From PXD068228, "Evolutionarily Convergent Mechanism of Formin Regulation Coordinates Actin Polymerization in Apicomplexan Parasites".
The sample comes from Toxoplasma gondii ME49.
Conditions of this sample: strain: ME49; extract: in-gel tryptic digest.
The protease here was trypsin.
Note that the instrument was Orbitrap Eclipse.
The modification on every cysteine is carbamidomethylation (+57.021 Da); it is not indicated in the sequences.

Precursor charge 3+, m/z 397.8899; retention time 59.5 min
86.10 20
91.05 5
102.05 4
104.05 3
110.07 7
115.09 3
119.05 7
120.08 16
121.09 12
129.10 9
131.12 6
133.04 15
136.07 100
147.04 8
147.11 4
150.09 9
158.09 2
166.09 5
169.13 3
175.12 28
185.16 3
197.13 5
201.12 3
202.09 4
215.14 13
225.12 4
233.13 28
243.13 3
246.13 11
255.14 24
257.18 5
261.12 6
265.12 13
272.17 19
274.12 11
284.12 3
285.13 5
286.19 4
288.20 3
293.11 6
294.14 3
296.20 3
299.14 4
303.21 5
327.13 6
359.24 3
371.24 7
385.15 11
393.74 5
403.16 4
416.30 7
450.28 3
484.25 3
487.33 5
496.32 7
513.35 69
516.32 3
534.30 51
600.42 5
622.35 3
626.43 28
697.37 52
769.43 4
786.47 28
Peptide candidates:
1) YELCLPLKR 0.99
Modified residues: only the fixed ones; Formula: C54H90N14O14S; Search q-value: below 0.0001; Protein: Uncharacterized protein (TGME49_266630, A0A125YLZ6); Protein's organism: Toxoplasma gondii; Order taken from the database: Y1-E2
Interpreted peaks:
86.10 20 imm. L/I
91.05 5 none
102.05 4 imm. E
104.05 3 none
110.07 7 none
115.09 3 none
119.05 7 none
120.08 16 none
121.09 12 none
129.10 9 none
131.12 6 none
133.04 15 imm. C(cam)
136.07 100 imm. Y
147.04 8 none
147.11 4 none
150.09 9 none
158.09 2 y1-NH3
166.09 5 none
169.13 3 none
175.12 28 y1
185.16 3 none
197.13 5 none
201.12 3 none
202.09 4 none
215.14 13 int EL-CO
225.12 4 int EL-H2O
233.13 28 none
243.13 3 int EL
246.13 11 int LC-CO
255.14 24 none
257.18 5 y4++
261.12 6 none
265.12 13 a2
272.17 19 none
274.12 11 int LC
284.12 3 none
285.13 5 none
286.19 4 y2-NH3
288.20 3 none
293.11 6 b2
294.14 3 none
296.20 3 none
299.14 4 none
303.21 5 y2
327.13 6 none
359.24 3 none
371.24 7 none
385.15 11 int ELC-H2O
393.74 5 y6++
403.16 4 int ELC
416.30 7 y3
450.28 3 y7++
484.25 3 none
487.33 5 none
496.32 7 y4-NH3
513.35 69 y4
516.32 3 none
534.30 51 none
600.42 5 none
622.35 3 none
626.43 28 y5
697.37 52 none
769.43 4 y6-NH3
786.47 28 y6